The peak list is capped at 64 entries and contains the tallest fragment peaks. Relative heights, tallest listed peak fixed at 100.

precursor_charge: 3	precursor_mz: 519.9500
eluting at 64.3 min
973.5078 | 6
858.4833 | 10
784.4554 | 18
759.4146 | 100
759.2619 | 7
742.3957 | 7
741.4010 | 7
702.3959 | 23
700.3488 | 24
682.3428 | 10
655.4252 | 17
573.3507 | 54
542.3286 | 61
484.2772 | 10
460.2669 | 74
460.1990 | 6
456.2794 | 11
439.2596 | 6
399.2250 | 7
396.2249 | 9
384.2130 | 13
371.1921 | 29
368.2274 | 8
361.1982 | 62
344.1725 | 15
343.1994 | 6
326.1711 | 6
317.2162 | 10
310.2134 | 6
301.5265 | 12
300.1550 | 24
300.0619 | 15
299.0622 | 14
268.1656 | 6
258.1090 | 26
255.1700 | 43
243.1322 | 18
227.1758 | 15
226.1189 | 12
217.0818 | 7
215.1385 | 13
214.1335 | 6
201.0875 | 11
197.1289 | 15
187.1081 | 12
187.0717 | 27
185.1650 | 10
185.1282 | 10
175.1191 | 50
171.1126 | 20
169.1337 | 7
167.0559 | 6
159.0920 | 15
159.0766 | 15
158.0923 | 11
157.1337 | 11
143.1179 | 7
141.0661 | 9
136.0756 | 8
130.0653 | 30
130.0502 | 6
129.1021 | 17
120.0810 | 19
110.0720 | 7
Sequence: LGEALTDVGELVWR
Confidence in the match: very high
Precursor mass error: +5.3 ppm
Explained intensity: 63%
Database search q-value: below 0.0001
From protein: Tryptophan 2,3-dioxygenase (kynA, A0ABY6I8Y1)
Species: Streptomyces peucetius
Peak labels: 143.12 (a2); 157.13 (internal-AL-CO); 158.09 (y1-NH3); 159.08 (internal-GE-CO); 159.09 (immonium W); 171.11 (b2); 175.12 (y1); 185.13 (internal-AL); 187.07 (internal-GE); 197.13 (internal-LT-H2O); 201.09 (internal-EA); 215.14 (internal-LT); 217.08 (internal-TD); 243.13 (internal-EL); 258.11 (internal-GEA); 300.16 (b3); 343.20 (a4); 344.17 (y2-NH3); 361.20 (y2); 371.19 (b4); 399.23 (internal-VGEL); 456.28 (a5); 460.27 (y3); 484.28 (b5); 573.35 (y4); 682.34 (b7-H2O); 700.35 (b7); 702.40 (y5); 741.40 (y6-H2O); 759.41 (y6); 858.48 (y7); 973.51 (y8)

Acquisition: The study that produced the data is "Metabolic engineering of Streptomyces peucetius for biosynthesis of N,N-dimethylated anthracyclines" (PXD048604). Sample source (organism): Streptomyces peucetius subsp. caesius. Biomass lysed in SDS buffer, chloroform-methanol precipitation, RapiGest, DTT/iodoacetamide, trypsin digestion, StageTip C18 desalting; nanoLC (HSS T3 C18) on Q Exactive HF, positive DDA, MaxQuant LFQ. Protease used: trypsin. Spectra from Q Exactive HF, fragmentation method HCD.